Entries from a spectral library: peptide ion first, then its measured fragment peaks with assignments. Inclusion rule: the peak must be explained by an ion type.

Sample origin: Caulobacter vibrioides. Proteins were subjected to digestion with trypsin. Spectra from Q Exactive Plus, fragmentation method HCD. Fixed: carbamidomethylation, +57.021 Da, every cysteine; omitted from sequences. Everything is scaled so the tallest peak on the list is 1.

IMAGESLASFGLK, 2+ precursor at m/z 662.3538
(217.137,1.000) = a_2
(1079.571,0.507) = y_11
(245.132,0.275) = b_2
(1008.538,0.205) = y_10
(822.468,0.145) = y_8
(551.316,0.141) = y_5
(622.355,0.114) = y_6
(104.053,0.112) = immonium M
(203.084,0.067) = internal MA
(317.219,0.053) = y_3
(1210.616,0.047) = y_12
(464.286,0.047) = y_4
(120.081,0.046) = immonium F
(129.102,0.046) = y_1-H2O
(389.146,0.041) = internal MAGE
(316.167,0.040) = b_3
Confidence: 0.99

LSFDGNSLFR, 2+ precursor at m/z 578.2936
(86.097,1.000) = immonium L/I
(120.081,0.830) = immonium F
(693.367,0.449) = y_6
(808.394,0.418) = y_7
(173.128,0.342) = a_2
(955.463,0.327) = y_8
(1042.496,0.320) = y_9
(201.123,0.256) = b_2
(207.113,0.194) = internal SF-CO
(235.107,0.115) = internal SF
(175.119,0.096) = y_1
(522.304,0.090) = y_4
(263.102,0.083) = internal FD
(322.187,0.072) = y_2
(636.345,0.046) = y_5
(1024.481,0.042) = y_9-H2O
(183.112,0.039) = b_2-H2O
(305.161,0.037) = y_2-NH3
(350.134,0.037) = internal SFD
(217.097,0.033) = internal SF-H2O
(435.267,0.033) = y_3
(330.180,0.030) = b_3-H2O
(938.436,0.014) = y_8-NH3
Confidence: 0.99